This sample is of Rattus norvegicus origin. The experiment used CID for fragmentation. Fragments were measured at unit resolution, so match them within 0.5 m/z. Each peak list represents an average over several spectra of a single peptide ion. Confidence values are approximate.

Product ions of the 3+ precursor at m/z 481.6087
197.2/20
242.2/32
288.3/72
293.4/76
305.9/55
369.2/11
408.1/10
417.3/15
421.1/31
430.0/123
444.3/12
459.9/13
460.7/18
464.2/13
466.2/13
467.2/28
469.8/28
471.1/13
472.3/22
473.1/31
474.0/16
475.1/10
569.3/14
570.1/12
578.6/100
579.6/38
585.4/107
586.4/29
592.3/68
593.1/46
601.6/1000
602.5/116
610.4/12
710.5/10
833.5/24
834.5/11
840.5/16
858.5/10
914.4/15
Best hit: LKPRDFTPAELR
Reliability: confident
Modifications: none
Explained intensity: 72%
Backbone bonds with an ion: 4 of 11
Protein match: Membrane-associated progesterone receptor component 1 (Pgrmc1, P70580)
Position in protein: 68-79
Residues the ladder does not order: L1-K2, P3-D5, F6-T7, P8-E10, L11-R12
Fragment annotation:
288.3 → y2
585.4 → y5
293.4 → y5++
833.5 → y7
601.6 → y10++
242.2 → b2
305.9 → b5++
858.5 → b7
430.0 → b7++
578.6 → b10++
586.4 → y5 isotope
834.5 → y7 isotope